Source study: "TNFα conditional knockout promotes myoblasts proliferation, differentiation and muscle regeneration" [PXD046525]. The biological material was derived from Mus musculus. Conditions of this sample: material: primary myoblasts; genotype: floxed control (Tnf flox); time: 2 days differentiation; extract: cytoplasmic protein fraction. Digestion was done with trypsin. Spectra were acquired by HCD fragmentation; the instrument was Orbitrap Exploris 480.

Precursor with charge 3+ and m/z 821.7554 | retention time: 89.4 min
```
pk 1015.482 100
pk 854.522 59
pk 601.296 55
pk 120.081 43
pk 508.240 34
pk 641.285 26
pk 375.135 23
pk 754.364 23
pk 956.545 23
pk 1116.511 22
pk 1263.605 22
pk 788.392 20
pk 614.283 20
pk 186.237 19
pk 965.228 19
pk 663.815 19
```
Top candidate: VDQGFLGAVISLFTPTTDPEAER, probability 0.60
Neutral mass: 2462.244 Da
Fragment assignments: 601.296 y5 | 1015.482 y9 | 508.240 y9²⁺ | 1116.511 y10 | 1263.605 y11 | 788.392 b8 | 120.081 F immonium